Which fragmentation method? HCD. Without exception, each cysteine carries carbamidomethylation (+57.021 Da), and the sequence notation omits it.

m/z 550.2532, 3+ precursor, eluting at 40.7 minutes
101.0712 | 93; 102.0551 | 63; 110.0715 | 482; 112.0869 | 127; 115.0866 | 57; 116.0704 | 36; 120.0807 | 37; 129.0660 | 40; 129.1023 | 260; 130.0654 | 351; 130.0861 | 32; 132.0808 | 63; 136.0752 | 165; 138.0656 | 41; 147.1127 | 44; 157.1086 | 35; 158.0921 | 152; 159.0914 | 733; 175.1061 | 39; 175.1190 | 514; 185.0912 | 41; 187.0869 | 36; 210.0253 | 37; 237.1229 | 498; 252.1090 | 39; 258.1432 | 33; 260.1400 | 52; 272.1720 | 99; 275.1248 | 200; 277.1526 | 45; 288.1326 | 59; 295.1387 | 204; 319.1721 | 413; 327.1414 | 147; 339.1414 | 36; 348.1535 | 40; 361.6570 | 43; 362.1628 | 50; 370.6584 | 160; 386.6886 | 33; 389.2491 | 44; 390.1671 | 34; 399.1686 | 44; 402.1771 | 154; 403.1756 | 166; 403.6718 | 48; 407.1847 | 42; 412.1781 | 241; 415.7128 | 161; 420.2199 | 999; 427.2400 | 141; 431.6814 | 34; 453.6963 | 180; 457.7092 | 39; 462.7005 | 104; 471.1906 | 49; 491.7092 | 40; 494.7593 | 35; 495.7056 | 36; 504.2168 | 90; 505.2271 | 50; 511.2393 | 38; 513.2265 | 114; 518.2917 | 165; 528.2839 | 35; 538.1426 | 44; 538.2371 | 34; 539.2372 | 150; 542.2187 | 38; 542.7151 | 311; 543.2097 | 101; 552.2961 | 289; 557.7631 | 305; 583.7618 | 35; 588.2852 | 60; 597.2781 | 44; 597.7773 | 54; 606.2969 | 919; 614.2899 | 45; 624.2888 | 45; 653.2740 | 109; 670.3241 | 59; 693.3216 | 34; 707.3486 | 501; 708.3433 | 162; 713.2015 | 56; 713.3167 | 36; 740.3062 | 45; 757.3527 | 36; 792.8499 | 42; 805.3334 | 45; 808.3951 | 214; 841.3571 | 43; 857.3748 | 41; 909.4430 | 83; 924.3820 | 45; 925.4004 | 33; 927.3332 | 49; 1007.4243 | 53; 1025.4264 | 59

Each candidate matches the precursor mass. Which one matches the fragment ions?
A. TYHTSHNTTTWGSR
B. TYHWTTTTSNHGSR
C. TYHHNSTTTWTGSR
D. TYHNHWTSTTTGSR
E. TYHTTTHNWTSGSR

C, TYHHNSTTTWTGSR.

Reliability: near certain
Matched peaks: imm. H at 110.0715, imm. R-17 at 112.0869, imm. Y at 136.0752, y1-18 at 157.1086, y1-17 at 158.0921, imm. W at 159.0914, y1 at 175.1190, a2 at 237.1229, int. HN at 252.1090, int. TW-28 at 260.1400, int. HH at 275.1248, int. TW at 288.1326, y5-17^2 at 295.1387, y3 at 319.1721, b5^2 at 327.1414, int. HNS at 339.1414, b6-18^2 at 361.6570, b6^2 at 370.6584, b3 at 402.1771, b7-18^2 at 412.1781, y4 at 420.2199, b8-18^2 at 462.7005, a4 at 511.2393, b9-18^2 at 513.2265, b4 at 539.2372, y5-18 at 588.2852, y5 at 606.2969, y11^2 at 624.2888, b5 at 653.2740, y6 at 707.3486, b6 at 740.3062, y7 at 808.3951, b7 at 841.3571, y8 at 909.4430